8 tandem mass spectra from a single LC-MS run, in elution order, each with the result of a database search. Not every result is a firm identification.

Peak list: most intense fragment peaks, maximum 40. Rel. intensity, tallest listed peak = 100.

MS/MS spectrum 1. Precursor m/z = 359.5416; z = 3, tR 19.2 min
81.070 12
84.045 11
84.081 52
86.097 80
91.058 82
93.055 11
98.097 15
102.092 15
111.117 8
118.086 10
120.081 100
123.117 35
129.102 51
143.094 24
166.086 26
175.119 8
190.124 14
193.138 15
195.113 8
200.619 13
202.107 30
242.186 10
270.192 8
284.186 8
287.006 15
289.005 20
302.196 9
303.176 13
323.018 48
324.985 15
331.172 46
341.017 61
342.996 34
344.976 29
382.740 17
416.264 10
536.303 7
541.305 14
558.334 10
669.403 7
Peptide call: RSSPLKLEF
Match confidence: more likely than not
Annotated peaks:
84.045 → immonium E-H2O
84.081 → immonium K-NH3
86.097 → immonium L/I
120.081 → immonium F
166.086 → y1
303.176 → a3
331.172 → b3
382.740 → b7-H2O++
536.303 → y4
541.305 → b5
669.403 → b6

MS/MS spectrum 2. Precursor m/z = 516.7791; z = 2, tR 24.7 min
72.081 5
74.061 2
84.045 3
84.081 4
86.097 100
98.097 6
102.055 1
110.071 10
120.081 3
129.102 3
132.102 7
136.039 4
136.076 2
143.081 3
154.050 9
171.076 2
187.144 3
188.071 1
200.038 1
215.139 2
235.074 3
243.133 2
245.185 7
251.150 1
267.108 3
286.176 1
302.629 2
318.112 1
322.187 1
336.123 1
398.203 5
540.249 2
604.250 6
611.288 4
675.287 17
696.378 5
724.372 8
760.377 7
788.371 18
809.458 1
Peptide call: NRM[Oxidation]ADAIIL
Match confidence: highly likely
Annotated peaks:
86.097 → immonium L/I
132.102 → y1
245.185 → y2
302.629 → b5++
540.249 → b5-CH4SO
604.250 → b5
611.288 → b6-CH4SO
675.287 → b6
724.372 → b7-CH4SO
760.377 → a7
788.371 → b7

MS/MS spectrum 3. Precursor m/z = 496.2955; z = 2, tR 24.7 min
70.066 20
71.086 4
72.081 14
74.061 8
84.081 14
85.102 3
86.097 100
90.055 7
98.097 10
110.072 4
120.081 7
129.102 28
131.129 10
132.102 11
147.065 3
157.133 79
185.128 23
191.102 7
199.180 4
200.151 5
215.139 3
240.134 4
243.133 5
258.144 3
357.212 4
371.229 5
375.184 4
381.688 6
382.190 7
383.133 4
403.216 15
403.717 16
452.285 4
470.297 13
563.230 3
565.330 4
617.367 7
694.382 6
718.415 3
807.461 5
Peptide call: AILEKVFTA
Match confidence: highly likely
Annotated peaks:
72.081 → immonium V
74.061 → immonium T
84.081 → immonium K-NH3
86.097 → immonium L/I
90.055 → y1
120.081 → immonium F
157.133 → a2
185.128 → b2
191.102 → y2
215.139 → internal-LE-CO
240.134 → internal-EK-H2O
243.133 → internal-LE
258.144 → internal-EK
357.212 → internal-EKV
371.229 → internal-LEK
470.297 → internal-LEKV
565.330 → y5
694.382 → y6
807.461 → y7

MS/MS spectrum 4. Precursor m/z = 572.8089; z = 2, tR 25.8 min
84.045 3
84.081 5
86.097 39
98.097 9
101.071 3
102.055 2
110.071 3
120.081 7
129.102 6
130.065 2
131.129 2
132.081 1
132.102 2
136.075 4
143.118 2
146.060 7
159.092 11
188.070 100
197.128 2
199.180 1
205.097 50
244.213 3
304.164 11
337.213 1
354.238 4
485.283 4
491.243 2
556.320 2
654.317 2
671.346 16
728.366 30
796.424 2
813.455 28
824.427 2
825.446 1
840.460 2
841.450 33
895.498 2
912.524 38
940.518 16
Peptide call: RSIQADGLVW
Match confidence: almost certain
Annotated peaks:
84.045 → immonium Q-NH3
86.097 → immonium L/I
101.071 → immonium Q
159.092 → immonium W
205.097 → y1
304.164 → y2
485.283 → b4
556.320 → b5
654.317 → b6-NH3
671.346 → b6
728.366 → b7
813.455 → a8
824.427 → b8-NH3
841.450 → b8
912.524 → a9
940.518 → b9

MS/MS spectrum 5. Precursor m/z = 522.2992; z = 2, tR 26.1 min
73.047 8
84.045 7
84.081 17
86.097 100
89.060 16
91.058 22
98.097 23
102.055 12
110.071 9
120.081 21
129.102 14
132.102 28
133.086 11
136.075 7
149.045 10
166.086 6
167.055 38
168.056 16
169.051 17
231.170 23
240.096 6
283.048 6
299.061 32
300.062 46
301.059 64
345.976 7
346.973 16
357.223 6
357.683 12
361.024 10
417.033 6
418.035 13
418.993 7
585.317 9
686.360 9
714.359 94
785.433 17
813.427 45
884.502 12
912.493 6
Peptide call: TRVPMEVVL
Match confidence: almost certain
Annotated peaks:
84.045 → immonium E-H2O
86.097 → immonium L/I
102.055 → immonium E
132.102 → y1
231.170 → y2
357.223 → b3
357.683 → b6++
585.317 → b5
686.360 → a6
714.359 → b6
785.433 → a7
813.427 → b7
884.502 → a8
912.493 → b8

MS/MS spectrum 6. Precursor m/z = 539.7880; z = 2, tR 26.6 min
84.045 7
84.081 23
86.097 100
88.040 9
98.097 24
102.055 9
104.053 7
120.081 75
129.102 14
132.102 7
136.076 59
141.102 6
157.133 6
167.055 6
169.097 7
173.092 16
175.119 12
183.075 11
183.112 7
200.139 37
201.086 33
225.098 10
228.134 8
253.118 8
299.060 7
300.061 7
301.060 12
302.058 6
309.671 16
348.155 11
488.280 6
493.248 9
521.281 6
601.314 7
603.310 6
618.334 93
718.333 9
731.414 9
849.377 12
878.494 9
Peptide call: EAFLPAFQR
Match confidence: highly likely
Annotated peaks:
84.045 → immonium E-H2O
86.097 → immonium L/I
102.055 → a1
120.081 → immonium F
141.102 → internal-PA-CO
169.097 → internal-PA
173.092 → a2
175.119 → y1
183.075 → b2-H2O
201.086 → b2
309.671 → y5++
348.155 → b3
521.281 → y4
601.314 → y5-NH3
618.334 → y5
731.414 → y6
878.494 → y7

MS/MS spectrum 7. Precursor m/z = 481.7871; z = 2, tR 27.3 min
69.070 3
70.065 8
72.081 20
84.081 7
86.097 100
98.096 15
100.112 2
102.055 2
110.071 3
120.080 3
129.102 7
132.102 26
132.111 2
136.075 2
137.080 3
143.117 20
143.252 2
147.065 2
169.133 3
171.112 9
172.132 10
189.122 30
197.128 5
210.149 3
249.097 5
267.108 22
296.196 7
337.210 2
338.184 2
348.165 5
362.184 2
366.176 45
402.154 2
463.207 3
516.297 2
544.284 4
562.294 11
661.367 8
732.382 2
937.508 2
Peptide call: EHVPVVIGL
Match confidence: almost certain
Annotated peaks:
70.065 → immonium P
72.081 → immonium V
86.097 → immonium L/I
102.055 → a1
110.071 → immonium H
132.102 → y1
169.133 → internal-VP-CO
171.112 → y2-H2O
189.122 → y2
197.128 → internal-VP
249.097 → b2-H2O
267.108 → b2
296.196 → internal-VPV
338.184 → a3
348.165 → b3-H2O
366.176 → b3
544.284 → b5-H2O
562.294 → b5
661.367 → b6

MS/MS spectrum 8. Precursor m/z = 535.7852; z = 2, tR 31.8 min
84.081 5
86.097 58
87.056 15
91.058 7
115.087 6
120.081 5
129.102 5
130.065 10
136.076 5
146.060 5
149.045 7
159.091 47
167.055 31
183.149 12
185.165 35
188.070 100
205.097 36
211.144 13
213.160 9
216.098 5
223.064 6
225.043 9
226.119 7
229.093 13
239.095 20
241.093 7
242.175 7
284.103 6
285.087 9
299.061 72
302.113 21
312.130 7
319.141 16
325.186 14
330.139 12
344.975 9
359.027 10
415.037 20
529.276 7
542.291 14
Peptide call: LVNNTPLNW
Match confidence: almost certain
Annotated peaks:
86.097 → immonium L/I
87.056 → immonium N
159.091 → immonium W
185.165 → a2
205.097 → y1
213.160 → b2
302.113 → y2-NH3
312.130 → internal-NNT-H2O
319.141 → y2
325.186 → internal-PLN
330.139 → internal-NNT
529.276 → y4
542.291 → b5

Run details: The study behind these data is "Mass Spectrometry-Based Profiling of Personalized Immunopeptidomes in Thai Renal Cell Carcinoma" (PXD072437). The biological source of the sample is Homo sapiens. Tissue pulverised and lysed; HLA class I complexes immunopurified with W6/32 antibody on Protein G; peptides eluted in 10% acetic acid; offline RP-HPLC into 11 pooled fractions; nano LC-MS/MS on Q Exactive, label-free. Sample conditions: material: kidney tumour tissue; clinical group: renal cell carcinoma; extract: HLA class I immunopeptides (W6/32 immunoprecipitation); fraction: 5. The workflow contained no protease digestion step. Data were collected on Q Exactive HF.